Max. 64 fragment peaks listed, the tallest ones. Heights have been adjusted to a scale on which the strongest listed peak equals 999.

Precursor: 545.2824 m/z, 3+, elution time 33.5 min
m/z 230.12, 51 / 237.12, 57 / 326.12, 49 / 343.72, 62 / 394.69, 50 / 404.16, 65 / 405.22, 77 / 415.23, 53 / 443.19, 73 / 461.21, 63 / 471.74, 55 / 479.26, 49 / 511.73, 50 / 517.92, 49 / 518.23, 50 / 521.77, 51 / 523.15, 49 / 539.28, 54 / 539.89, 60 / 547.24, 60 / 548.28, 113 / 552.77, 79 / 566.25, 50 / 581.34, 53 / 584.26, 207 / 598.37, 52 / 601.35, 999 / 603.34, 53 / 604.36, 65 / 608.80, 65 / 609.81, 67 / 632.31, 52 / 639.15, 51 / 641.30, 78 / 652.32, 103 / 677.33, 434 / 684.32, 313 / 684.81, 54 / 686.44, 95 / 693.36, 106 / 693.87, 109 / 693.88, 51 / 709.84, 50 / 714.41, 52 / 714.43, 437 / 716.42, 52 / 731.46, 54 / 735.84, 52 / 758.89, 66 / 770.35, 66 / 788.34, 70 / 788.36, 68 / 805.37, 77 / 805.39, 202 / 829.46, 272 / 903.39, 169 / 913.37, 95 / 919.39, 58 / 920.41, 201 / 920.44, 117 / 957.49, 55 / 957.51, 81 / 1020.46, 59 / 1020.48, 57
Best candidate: TFRPVIDQEQC[+57.0215]IK, 99%
Molecular formula: C71H116N20O22S | Share of listed intensity explained: 53% | Backbone bonds with an ion: 7 of 12 | Source protein: Ion-translocating oxidoreductase complex subunit B (NEF87_002420, A0ABY6HRK4) | Order not shown by the fragments: T1-F2, P4-V5, Q10-K13
Fragment assignments:
y4+: 548.28
y5+: 677.33
y6+: 805.39
y7+: 920.41
y11++: 693.36
b3+: 405.22
b5+: 601.35
b6+: 714.43
b7+: 829.46
b7++: 415.23
b8+: 957.51
b8++: 479.26
y6-NH3+: 788.36
y6-NH3++: 394.69
y7-NH3+: 903.39
b12-NH3++: 735.84
a6+: 686.44
precursor-H2O+++: 539.28
y11++ isotope: 693.87

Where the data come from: Sample origin: Candidatus Lokiarchaeum ossiferum. Recorded for this sample: material: formaldehyde-crosslinked cell lysate; treatment: IgG beads (control); extract: immunoprecipitation, on-bead digest. Enzyme: trypsin. Source instrument: timsTOF HT.